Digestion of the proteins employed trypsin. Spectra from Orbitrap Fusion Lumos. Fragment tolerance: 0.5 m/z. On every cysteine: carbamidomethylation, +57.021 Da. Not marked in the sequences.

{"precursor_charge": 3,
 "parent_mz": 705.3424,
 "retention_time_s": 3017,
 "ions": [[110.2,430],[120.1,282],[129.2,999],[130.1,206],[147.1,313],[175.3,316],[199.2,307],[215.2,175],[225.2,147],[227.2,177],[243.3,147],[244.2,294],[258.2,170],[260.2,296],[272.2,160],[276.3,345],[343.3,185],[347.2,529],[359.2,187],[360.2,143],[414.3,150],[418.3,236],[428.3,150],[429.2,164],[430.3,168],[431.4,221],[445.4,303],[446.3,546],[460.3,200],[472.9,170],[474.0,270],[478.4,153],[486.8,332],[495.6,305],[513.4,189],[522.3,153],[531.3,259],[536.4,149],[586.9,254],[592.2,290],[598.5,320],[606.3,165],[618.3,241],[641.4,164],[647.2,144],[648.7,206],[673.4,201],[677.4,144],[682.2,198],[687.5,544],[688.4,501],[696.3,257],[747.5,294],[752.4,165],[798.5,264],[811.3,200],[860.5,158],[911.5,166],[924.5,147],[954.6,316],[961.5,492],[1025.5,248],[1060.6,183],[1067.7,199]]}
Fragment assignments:
y1 +R: 175.3
y6: 682.2
y7 +E: 811.3
y8 +L: 924.5
y9 +T: 1025.5
y9^2: 513.4
b2 +KF: 276.3
b6: 752.4
b7^2 +H: 445.4
b8^2 +T: 495.6
y3-H2O: 359.2
b2-H2O: 258.2
b5-H2O: 606.3
b9-H2O^2: 536.4
b10-H2O^2: 586.9
b15-H2O^2: 860.5
b17-H2O^2: 961.5
immonium H: 110.2
immonium F: 120.1
Top hit: KFQYGQHTVTLETGM(ox)MAR (0.70) / KFQYGQHTVTLETGMM(ox)AR (0.25)